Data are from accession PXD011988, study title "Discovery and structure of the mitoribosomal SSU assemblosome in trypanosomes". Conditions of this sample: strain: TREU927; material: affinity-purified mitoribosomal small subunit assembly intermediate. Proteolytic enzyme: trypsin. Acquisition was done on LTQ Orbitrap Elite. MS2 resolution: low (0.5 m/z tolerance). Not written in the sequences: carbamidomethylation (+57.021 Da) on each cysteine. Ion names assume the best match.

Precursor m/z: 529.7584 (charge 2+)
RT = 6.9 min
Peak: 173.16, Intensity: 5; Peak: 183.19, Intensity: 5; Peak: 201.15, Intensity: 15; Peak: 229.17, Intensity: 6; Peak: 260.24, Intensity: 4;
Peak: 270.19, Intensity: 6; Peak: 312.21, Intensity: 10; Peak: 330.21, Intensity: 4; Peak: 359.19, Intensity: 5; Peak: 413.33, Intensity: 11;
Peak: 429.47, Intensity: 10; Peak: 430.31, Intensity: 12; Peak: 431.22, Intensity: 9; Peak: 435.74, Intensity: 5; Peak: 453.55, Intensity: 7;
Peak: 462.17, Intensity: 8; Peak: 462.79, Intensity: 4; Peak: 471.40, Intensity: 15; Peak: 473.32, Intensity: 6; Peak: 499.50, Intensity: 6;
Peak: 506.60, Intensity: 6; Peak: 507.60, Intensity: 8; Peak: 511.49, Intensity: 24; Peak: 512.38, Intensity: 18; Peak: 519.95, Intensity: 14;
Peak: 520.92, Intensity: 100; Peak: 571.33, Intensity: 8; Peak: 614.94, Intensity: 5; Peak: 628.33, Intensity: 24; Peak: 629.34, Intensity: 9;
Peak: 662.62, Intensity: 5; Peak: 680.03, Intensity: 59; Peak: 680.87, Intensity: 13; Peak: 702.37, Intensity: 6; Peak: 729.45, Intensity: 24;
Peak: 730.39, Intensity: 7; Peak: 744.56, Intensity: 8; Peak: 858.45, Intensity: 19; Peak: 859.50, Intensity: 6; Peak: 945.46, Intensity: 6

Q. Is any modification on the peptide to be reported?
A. No, nothing to report.

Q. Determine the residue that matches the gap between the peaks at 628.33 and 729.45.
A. Gap: 101.12 | Match: threonine (T) | Residue mass: 101.05

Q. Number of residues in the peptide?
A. Residues: 11.

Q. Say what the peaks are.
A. y6 at 571.33; y7 +G at 628.33; y8 +T at 729.45; y9 +E at 858.45; y10 +S at 945.46; y10++ at 473.32; b2 +LS at 201.15; b3 +E at 330.21; b4 +T at 431.22; b10++ at 471.40; b2-H2O at 183.19; b3-H2O at 312.21; a2 at 173.16; y4 or b4-H2O at 413.33; precursor-H2O++ at 520.92; y7 13C at 629.34; y8 13C at 730.39; y9 13C at 859.50

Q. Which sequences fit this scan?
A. LSETGSAHASV 99%

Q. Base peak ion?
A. The ion observed at m/z 520.92 is precursor-H2O++. It represents the whole peptide after loss of water.

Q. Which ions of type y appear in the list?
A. y6, y7, y8, y9 and y10.

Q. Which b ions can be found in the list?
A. b2, b3, b4 and b10.

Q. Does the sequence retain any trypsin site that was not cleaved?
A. The peptide contains none.